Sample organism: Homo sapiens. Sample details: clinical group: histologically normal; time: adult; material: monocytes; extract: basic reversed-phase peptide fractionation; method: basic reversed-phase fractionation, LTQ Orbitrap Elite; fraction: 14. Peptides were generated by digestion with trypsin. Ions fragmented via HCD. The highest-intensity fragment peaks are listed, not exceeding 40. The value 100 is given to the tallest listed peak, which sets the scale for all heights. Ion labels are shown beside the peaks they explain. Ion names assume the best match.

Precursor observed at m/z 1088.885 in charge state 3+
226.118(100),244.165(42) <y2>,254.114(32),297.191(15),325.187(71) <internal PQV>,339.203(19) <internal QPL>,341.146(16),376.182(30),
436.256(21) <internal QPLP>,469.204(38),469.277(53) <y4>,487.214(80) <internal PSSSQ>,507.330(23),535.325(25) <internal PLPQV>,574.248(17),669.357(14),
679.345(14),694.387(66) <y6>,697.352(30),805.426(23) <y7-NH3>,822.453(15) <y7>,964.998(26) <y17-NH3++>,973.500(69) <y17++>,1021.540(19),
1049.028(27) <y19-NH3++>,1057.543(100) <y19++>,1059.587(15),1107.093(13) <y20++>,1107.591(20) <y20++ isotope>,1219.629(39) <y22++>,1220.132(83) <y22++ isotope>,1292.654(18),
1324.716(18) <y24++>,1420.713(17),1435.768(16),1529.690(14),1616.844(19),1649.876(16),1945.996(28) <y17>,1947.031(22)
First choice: [Carbamyl]-SPSSSQPLPQVPAPAQSQTQFHVQPQPQPK
Reliability: high, 90%
Close rivals: n/a
Mods: carbamylation on the N-terminus | Formula: C143H222N42O46 | Calculated mass: 3263.6323 Da | Protein: Zyxin (ZYX, Q15942) | Residues: 202-231 | Organism: Homo sapiens | Precursor neutral mass: 3263.633 Da